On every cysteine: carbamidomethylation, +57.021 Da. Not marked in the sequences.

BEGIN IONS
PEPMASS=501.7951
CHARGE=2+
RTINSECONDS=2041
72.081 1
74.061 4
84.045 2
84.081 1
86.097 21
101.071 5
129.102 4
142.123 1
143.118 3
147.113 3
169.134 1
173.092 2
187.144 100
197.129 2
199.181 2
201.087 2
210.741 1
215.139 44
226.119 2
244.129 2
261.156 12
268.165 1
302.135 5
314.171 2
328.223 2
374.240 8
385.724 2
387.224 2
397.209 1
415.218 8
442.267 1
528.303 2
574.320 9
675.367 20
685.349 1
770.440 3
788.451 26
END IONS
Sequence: TLLTAEINK, probability 99%
Chemical formula: C44H79N11O15
Monoisotopic mass: 1001.5757 Da
Cleavages seen: 6 of 8
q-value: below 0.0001
From protein: Probable extra-cytoplasmic solute receptor (H16_A0198, Q0KF71)
Position in protein: 307-315
Species: Cupriavidus necator
Residues the ladder does not order: T1-L2, A5-E6
Fragment ions: a(2) = 187.144, b(2) = 215.139, y(7) = 788.451, immonium L/I = 86.097, y(6) = 675.367, y(2) = 261.156, y(5) = 574.320, internal-LTAE = 415.218, y(3) = 374.240, internal-TAE = 302.135, y(1)-H2O = 129.102, a(1) = 74.061, y(1) = 147.113, y(7)-H2O = 770.440, b(3) = 328.223, y(7)-H2O++ = 385.724, y(2)-NH3 = 244.129, internal-AE = 201.087, internal-TA = 173.092, b(2)-H2O = 197.129, immonium E-H2O = 84.045, internal-AEI = 314.171, immonium K-NH3 = 84.081, y(8)-H2O++ = 442.267

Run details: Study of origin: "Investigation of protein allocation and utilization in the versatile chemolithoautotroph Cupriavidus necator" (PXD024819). The biological material was derived from Cupriavidus necator H16. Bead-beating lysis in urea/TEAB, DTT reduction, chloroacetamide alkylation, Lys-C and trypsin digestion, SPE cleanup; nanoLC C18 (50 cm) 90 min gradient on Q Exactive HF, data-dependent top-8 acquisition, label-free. Conditions of this sample: strain: H16 (DSM 428); genome: GCA_000009285.2; material: whole cells; setting: chemostat steady state; medium: minimal medium, ammonium limitation (fructose carbon source); dilution rate: 0.25 per hour. enzyme=trypsin. Which instrument and fragmentation? Q Exactive HF and HCD.